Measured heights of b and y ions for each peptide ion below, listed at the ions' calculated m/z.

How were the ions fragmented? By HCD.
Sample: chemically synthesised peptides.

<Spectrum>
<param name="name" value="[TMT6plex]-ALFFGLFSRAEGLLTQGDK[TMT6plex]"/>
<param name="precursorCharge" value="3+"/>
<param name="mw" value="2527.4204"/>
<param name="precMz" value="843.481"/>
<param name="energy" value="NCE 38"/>
<masses>301.207 376.276 389.219 414.291 491.303 548.324 561.360 634.871 670.390 676.383 708.428 708.904 734.911 752.420 763.422 765.450 777.430 819.964 825.954 876.506 878.534 882.496 890.514 911.007 927.030 984.541 991.059 1003.599 1019.570 1025.602 1058.075 1060.620 1077.083 1112.634 1114.617 1189.663 1260.700 1468.815 1525.836 1638.921 1752.005</masses>
<heights>74.0 100.0 1.0 57.0 9.0 39.0 40.0 10.0 2.0 22.0 19.0 3.0 16.0 3.0 7.0 33.0 36.0 12.0 4.0 7.0 34.0 3.0 19.0 12.0 6.0 18.0 6.0 4.0 2.0 14.0 19.0 21.0 24.0 7.0 17.0 7.0 11.0 2.0 1.0 2.0 3.0</heights>
<assignment>"b(1)" "y(1)" "y(5)^2" "b(2)" "y(2)" "y(3)" "b(3)" "b(9)^2" "b(10)^2" "y(4)" "b(4)" "y(11)^2" "b(11)^2" "y(12)^2" "b(12)^2" "b(5)" "y(5)" "b(13)^2" "y(13)^2" "b(14)^2" "b(6)" "y(14)^2" "y(6)" "y(15)^2" "b(15)^2" "y(16)^2" "b(16)^2" "y(7)" "b(17)^2" "b(7)" "y(17)^2" "y(8)" "b(18)^2" "b(8)" "y(18)^2" "y(9)" "y(10)" "b(11)" "b(12)" "b(13)" "b(14)"</assignment>
</Spectrum>

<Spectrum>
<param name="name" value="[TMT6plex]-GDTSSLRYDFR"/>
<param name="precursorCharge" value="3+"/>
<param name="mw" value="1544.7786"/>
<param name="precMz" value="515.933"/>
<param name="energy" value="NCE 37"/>
<masses>175.119 287.192 322.187 402.219 437.214 473.761 503.266 555.293 572.791 590.298 600.278 612.807 677.330 686.341 790.414</masses>
<heights>14.0 1.0 100.0 15.0 2.0 7.0 6.0 2.0 9.0 7.0 7.0 89.0 12.0 4.0 3.0</heights>
<assignment>"y(1)" "b(1)" "y(2)" "b(2)" "y(3)" "b(7)^2" "b(3)" "b(8)^2" "y(9)^2" "b(4)" "y(4)" "b(9)^2" "b(5)" "b(10)^2" "b(6)"</assignment>
</Spectrum>

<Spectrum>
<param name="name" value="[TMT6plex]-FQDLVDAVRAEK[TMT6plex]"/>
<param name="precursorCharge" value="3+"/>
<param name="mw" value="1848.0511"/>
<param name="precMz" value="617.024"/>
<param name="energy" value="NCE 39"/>
<masses>366.732 376.276 377.239 416.266 451.785 505.318 509.298 558.832 576.355 615.374 620.324 637.359 672.877 733.408 736.917 832.477 902.562 947.504 1017.589 1018.541 1116.657 1117.609</masses>
<heights>2.0 13.0 10.0 2.0 100.0 13.0 3.0 2.0 20.0 37.0 41.0 6.0 6.0 16.0 9.0 5.0 2.0 23.0 1.0 5.0 1.0 1.0</heights>
<assignment>"y(4)^2" "y(1)" "b(1)" "y(5)^2" "y(6)^2" "y(2)" "y(7)^2" "y(8)^2" "y(3)" "y(9)^2" "b(3)" "b(9)^2" "b(10)^2" "b(4)" "y(11)^2" "b(5)" "y(6)" "b(6)" "y(7)" "b(7)" "y(8)" "b(8)"</assignment>
</Spectrum>

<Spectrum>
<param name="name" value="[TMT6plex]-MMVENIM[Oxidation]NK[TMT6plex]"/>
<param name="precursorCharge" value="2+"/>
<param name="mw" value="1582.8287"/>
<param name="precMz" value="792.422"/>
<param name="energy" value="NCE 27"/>
<masses>361.211 376.276 492.251 591.320 720.362</masses>
<heights>100.0 50.0 100.0 100.0 100.0</heights>
<assignment>"b(1)" "y(1)" "b(2)" "b(3)" "b(4)"</assignment>
</Spectrum>

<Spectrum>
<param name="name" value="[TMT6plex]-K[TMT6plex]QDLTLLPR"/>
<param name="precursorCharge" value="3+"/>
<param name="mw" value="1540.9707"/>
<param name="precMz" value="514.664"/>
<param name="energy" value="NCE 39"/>
<masses>175.119 272.172 294.218 358.247 385.256 415.760 472.302 498.340 522.826 579.368 587.428 599.388 635.910 712.472 827.499 943.598 955.557 1044.645 1157.729</masses>
<heights>21.0 16.0 9.0 6.0 6.0 100.0 18.0 9.0 72.0 68.0 2.0 12.0 24.0 37.0 6.0 1.0 6.0 1.0 1.0</heights>
<assignment>"y(1)" "y(2)" "b(1)^2" "b(2)^2" "y(3)" "b(3)^2" "b(4)^2" "y(4)" "b(5)^2" "b(6)^2" "b(1)" "y(5)" "b(7)^2" "y(6)" "y(7)" "b(4)" "y(8)" "b(5)" "b(6)"</assignment>
</Spectrum>

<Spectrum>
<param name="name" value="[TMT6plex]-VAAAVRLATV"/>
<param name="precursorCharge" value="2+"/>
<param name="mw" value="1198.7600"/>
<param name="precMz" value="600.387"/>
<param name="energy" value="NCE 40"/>
<masses>118.086 219.134 290.171 329.239 399.263 400.276 455.805 471.313 491.324 541.848 542.350 559.356 641.418 729.462 800.499 871.536</masses>
<heights>4.0 25.0 1.0 52.0 48.0 26.0 7.0 34.0 12.0 10.0 100.0 7.0 27.0 8.0 12.0 49.0</heights>
<assignment>"y(1)" "y(2)" "y(3)" "b(1)" "b(6)^2" "b(2)" "b(7)^2" "b(3)" "b(8)^2" "b(9)^2" "b(4)" "y(5)" "b(5)" "y(7)" "y(8)" "y(9)"</assignment>
</Spectrum>

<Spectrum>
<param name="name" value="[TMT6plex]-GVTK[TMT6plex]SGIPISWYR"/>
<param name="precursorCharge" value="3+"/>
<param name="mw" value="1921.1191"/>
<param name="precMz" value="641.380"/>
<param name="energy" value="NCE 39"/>
<masses>175.119 287.192 338.182 386.260 422.786 466.302 487.308 494.813 524.262 551.355 599.882 611.294 656.424 699.940 718.417 724.378 768.940 818.475 821.430 874.511 931.598 934.515 988.619 991.536 1078.568 1101.703 1435.826 1536.874</masses>
<heights>67.0 25.0 10.0 20.0 10.0 12.0 12.0 83.0 7.0 100.0 8.0 17.0 18.0 16.0 6.0 6.0 7.0 3.0 59.0 6.0 3.0 5.0 10.0 12.0 19.0 10.0 2.0 5.0</heights>
<assignment>"y(1)" "b(1)" "y(2)" "b(2)" "b(4)^2" "b(5)^2" "b(3)" "b(6)^2" "y(3)" "b(7)^2" "b(8)^2" "y(4)" "b(9)^2" "b(10)^2" "y(10)^2" "y(5)" "y(11)^2" "y(12)^2" "y(6)" "b(12)^2" "b(5)" "y(7)" "b(6)" "y(8)" "y(9)" "b(7)" "y(10)" "y(11)"</assignment>
</Spectrum>

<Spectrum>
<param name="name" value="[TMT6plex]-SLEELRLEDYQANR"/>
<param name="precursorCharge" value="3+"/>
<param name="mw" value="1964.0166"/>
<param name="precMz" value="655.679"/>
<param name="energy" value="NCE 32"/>
<masses>175.119 289.162 317.202 360.199 430.286 479.282 488.258 535.824 559.329 582.791 600.345 639.333 651.321 657.859 688.371 703.855 739.390 766.348 768.376 801.456 803.420 824.918 838.938 895.390 895.960 1008.474</masses>
<heights>16.0 2.0 4.0 4.0 4.0 12.0 4.0 1.0 18.0 1.0 10.0 100.0 55.0 89.0 56.0 12.0 13.0 13.0 2.0 4.0 20.0 7.0 13.0 11.0 21.0 13.0</heights>
<assignment>"y(1)" "y(2)" "b(1)" "y(3)" "b(2)" "b(6)^2" "y(4)" "b(7)^2" "b(3)" "y(9)^2" "b(8)^2" "y(10)^2" "y(5)" "b(9)^2" "b(4)" "y(11)^2" "b(10)^2" "y(6)" "y(12)^2" "b(5)" "b(11)^2" "y(13)^2" "b(12)^2" "y(7)" "b(13)^2" "y(8)"</assignment>
</Spectrum>

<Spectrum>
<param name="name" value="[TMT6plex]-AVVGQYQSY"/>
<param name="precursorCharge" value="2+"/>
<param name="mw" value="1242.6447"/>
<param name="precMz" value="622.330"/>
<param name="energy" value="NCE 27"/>
<masses>182.081 269.113 397.172 400.276 499.344 556.366 684.424 847.488 975.546 1062.578</masses>
<heights>19.0 21.0 3.0 10.0 25.0 9.0 100.0 50.0 36.0 4.0</heights>
<assignment>"y(1)" "y(2)" "y(3)" "b(2)" "b(3)" "b(4)" "b(5)" "b(6)" "b(7)" "b(8)"</assignment>
</Spectrum>

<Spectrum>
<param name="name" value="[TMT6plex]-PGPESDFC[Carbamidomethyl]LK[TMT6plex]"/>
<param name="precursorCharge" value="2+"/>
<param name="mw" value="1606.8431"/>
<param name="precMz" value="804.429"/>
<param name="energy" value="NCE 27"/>
<masses>376.276 384.244 481.297 489.360 610.340 649.390 697.372 796.459 812.399 911.486 959.467 998.518 1119.498 1127.560 1224.613 1232.582 1281.635</masses>
<heights>53.0 47.0 3.0 16.0 31.0 14.0 9.0 100.0 88.0 10.0 9.0 28.0 7.0 4.0 23.0 13.0 14.0</heights>
<assignment>"y(1)" "b(2)" "b(3)" "y(2)" "b(4)" "y(3)" "b(5)" "y(4)" "b(6)" "y(5)" "b(7)" "y(6)" "b(8)" "y(7)" "y(8)" "b(9)" "y(9)"</assignment>
</Spectrum>

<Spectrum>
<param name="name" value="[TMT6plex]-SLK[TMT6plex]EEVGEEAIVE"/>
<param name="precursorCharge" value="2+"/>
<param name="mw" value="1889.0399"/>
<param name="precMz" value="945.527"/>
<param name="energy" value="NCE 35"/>
<masses>148.060 247.129 317.202 430.286 572.853 601.363 665.885 730.406 765.924 787.544 822.466 872.001 916.587 1045.629 1144.698 1459.804</masses>
<heights>3.0 7.0 2.0 1.0 9.0 6.0 22.0 81.0 100.0 1.0 22.0 4.0 1.0 2.0 1.0 1.0</heights>
<assignment>"y(1)" "y(2)" "b(1)" "b(2)" "b(6)^2" "b(7)^2" "b(8)^2" "b(9)^2" "b(10)^2" "b(3)" "b(11)^2" "b(12)^2" "b(4)" "b(5)" "b(6)" "b(9)"</assignment>
</Spectrum>

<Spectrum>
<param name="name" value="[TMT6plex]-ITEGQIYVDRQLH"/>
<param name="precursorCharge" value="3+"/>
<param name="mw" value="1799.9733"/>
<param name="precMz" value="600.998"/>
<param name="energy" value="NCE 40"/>
<masses>156.077 269.161 277.164 343.254 384.212 397.219 444.302 465.743 553.320 573.345 630.366 668.347 702.888 758.425 766.917 767.416 823.459 871.509 930.479 1034.572 1043.563 1228.643 1248.667</masses>
<heights>100.0 8.0 6.0 38.0 3.0 2.0 30.0 3.0 16.0 50.0 61.0 17.0 12.0 84.0 7.0 41.0 1.0 13.0 31.0 3.0 5.0 1.0 1.0</heights>
<assignment>"y(1)" "y(2)" "y(4)^2" "b(1)" "y(6)^2" "y(3)" "b(2)" "y(7)^2" "y(4)" "b(3)" "b(4)" "y(5)" "b(10)^2" "b(5)" "b(11)^2" "y(6)" "b(12)^2" "b(6)" "y(7)" "b(7)" "y(8)" "y(10)" "b(9)"</assignment>
</Spectrum>